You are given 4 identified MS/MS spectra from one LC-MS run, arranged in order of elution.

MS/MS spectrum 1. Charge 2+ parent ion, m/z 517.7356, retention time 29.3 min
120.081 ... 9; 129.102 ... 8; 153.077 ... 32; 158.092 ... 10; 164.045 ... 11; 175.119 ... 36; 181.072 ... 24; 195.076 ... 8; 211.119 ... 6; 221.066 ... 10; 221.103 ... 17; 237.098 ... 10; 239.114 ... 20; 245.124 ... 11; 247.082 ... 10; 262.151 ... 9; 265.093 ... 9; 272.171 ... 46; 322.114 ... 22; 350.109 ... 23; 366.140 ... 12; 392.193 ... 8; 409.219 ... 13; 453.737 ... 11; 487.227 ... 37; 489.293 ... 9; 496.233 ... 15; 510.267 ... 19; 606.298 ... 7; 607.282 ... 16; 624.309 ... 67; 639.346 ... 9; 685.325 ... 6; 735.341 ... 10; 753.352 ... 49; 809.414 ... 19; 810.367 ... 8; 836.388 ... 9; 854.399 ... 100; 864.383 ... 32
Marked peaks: 175.119 (y1 +R) | 262.151 (y2 +S) | 409.219 (y3 +F) | 510.267 (y4 +T) | 624.309 (y5 +N) | 753.352 (y6 +E) | 854.399 (y7 +T) | 181.072 (b1 +[+43.0058]-H) | 158.092 (y1-NH3) | 245.124 (y2-NH3) | 392.193 (y3-NH3) | 606.298 (y5-H2O) | 607.282 (y5-NH3) | 735.341 (y6-H2O) | 836.388 (y7-H2O) | 153.077 (a1) | 120.081 (immonium F)
Interpretation: [+43.0058]-HTENTFSR [0.99]
Elemental formula: C42H63N15O16

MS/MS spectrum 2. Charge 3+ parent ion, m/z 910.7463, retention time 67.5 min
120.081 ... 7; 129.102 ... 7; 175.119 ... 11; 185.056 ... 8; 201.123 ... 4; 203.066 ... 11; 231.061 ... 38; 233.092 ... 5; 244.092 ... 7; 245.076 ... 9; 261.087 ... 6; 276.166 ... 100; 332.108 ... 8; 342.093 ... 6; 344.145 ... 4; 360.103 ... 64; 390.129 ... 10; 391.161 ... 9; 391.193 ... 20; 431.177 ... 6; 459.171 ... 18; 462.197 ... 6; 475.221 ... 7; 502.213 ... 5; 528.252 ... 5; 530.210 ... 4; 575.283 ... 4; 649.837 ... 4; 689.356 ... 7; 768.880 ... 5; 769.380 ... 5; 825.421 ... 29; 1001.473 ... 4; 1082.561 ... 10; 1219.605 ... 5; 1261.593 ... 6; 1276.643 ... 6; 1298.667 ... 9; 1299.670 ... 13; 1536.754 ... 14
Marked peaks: 175.119 (y1 +R) | 276.166 (y2 +T) | 391.193 (y3 +D) | 528.252 (y4 +H) | 825.421 (y7 +PSL) | 1082.561 (y10 +GTV) | 1276.643 (y12 +GH) | 1536.754 (y14 +PY) | 768.880 (y14++) | 231.061 (b2 +DD) | 360.103 (b3 +E) | 459.171 (b4 +V) | 530.210 (b5 +A) | 342.093 (b3-H2O) | 203.066 (a2) | 332.108 (a3) | 431.177 (a4) | 502.213 (a5) | 201.123 (TV internal) | 244.092 (QD internal) | 245.076 (DE internal) | 344.145 (DEV internal) | 391.161 (FQD internal) | 462.197 (AFQD internal) | 120.081 (immonium F) | 769.380 (y14++ 13C)
Interpretation: DDEVAFQDLC[+57.0215]PYGHGTVPSLHDTR via the M+1 peak [0.90]
Elemental formula: C117H173N33O41S

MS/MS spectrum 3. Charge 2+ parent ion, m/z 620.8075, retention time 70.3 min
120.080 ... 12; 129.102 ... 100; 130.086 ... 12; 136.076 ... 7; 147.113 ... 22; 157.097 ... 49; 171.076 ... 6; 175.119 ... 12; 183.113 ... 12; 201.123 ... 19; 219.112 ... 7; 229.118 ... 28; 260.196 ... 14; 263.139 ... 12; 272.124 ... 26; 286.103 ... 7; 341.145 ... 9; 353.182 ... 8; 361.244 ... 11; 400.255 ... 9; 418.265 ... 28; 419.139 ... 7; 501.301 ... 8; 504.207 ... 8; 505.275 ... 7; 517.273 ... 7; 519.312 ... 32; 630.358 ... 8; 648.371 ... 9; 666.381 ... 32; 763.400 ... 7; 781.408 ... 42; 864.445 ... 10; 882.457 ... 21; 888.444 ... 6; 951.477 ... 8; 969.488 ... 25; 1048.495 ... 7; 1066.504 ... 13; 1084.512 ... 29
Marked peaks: 147.113 (y1 +K) | 260.196 (y2 +I) | 361.244 (y3 +T) | 418.265 (y4 +G) | 519.312 (y5 +T) | 666.381 (y6 +F) | 781.408 (y7 +D) | 882.457 (y8 +T) | 969.488 (y9 +S) | 1084.512 (y10 +D) | 157.097 (b1 +[+43.0058]-L) | 272.124 (b2 +D) | 130.086 (y1-NH3) | 400.255 (y4-H2O) | 501.301 (y5-H2O) | 648.371 (y6-H2O) | 763.400 (y7-H2O) | 864.445 (y8-H2O) | 951.477 (y9-H2O) | 1066.504 (y10-H2O) | 341.145 (b3-H2O) | 129.102 (a1) | 419.139 (DSTD internal) | 120.080 (immonium F)
Interpretation: [+43.0058]-LDSTDFTGTIK [0.99]
Elemental formula: C53H85N13O21

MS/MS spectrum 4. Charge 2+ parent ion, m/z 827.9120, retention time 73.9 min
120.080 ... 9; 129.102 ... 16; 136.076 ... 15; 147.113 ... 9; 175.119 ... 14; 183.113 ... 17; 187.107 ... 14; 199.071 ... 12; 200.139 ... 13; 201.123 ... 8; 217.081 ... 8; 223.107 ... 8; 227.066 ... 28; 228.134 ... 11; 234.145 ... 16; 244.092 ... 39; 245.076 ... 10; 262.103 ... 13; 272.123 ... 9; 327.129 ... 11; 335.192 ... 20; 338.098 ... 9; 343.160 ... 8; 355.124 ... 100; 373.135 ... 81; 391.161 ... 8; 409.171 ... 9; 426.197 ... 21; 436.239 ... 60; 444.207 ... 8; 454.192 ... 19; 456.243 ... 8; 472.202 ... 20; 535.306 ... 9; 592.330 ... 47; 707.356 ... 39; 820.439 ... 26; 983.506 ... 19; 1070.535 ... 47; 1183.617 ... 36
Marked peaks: 147.113 (y1 +K) | 234.145 (y2 +S) | 335.192 (y3 +T) | 436.239 (y4 +T) | 535.306 (y5 +V) | 592.330 (y6 +G) | 707.356 (y7 +N[+0.9840]) | 820.439 (y8 +I) | 983.506 (y9 +Y) | 1070.535 (y10 +S) | 1183.617 (y11 +L) | 245.076 (b2 +ED) | 373.135 (b3 +Q) | 472.202 (b4 +V) | 129.102 (y1-H2O) | 227.066 (b2-H2O) | 355.124 (b3-H2O) | 454.192 (b4-H2O) | 217.081 (a2) | 444.207 (a4) | 183.113 (LS-H2O internal) | 200.139 (QV-CO internal) | 201.123 (LS internal) | 228.134 (QV internal) | 244.092 (DQ internal) | 272.123 (N[+0.9840]GV internal) | 343.160 (DQV internal) | 456.243 (DQVL internal) | 136.076 (immonium Y)
Interpretation: EDQVLSYIN[+0.9840]GVTTSK [0.99]
Elemental formula: C71H115N17O28

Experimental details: Biological source: Homo sapiens. Conditions of this sample: clinical group: histologically normal; time: fetal; material: placenta; extract: basic reversed-phase peptide fractionation; method: basic reversed-phase fractionation, LTQ Orbitrap Elite; fraction: 03. The enzyme used for digestion was trypsin. Fragmentation method: HCD.